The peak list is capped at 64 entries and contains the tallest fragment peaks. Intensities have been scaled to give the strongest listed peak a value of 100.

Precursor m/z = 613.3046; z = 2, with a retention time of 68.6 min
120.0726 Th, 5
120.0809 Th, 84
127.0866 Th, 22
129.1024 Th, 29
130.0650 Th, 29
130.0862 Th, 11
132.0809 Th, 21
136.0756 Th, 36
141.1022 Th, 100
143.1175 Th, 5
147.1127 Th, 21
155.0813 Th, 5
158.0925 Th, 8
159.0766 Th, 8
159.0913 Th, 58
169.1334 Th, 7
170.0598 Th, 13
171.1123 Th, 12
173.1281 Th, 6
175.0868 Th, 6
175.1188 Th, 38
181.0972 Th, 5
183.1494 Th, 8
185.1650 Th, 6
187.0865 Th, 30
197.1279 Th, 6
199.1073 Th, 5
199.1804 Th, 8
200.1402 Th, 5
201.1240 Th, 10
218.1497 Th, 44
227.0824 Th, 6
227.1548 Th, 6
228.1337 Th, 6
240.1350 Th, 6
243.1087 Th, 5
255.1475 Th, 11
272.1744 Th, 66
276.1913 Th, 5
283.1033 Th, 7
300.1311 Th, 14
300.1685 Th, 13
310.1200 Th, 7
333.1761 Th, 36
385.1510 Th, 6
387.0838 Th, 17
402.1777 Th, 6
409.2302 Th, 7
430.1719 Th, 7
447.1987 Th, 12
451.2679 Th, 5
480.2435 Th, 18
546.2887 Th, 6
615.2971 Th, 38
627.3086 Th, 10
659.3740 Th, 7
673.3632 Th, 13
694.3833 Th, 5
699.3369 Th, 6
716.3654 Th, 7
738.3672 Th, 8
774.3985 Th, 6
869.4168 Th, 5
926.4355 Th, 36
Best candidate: LWGNQFFN(+0.98)AK, very strong, 98%
Chemical formula: C59H80N14O15 | Theoretical neutral mass: 1224.5928 Da | Precursor error: +1.5 ppm | Share of listed intensity explained: 44% | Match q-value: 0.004 | Protein match: Elongation factor 2 (PTSG_10759, F2UQA6) | Residues: 246-255 | Precursor neutral mass: 1224.595 Da
Assigned peaks:
147.1127,y1
218.1497,y2
333.1761,y3
480.2435,y4
627.3086,y5
869.4168,y7
926.4355,y8
300.1685,b2
129.1024,y1-H2O
130.0862,y1-NH3
200.1402,y2-H2O
201.1240,y2-NH3
272.1744,a2
300.1311,internal-GNQ
447.1987,internal-GNQF
120.0809,imm. F
159.0913,imm. W

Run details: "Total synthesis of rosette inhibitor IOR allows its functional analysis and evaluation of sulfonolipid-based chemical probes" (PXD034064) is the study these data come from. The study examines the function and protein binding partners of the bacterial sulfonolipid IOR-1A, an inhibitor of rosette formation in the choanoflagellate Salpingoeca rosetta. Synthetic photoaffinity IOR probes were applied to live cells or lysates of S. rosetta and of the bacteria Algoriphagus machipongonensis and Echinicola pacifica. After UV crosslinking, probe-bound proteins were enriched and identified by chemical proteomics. Cleavage enzyme: trypsin.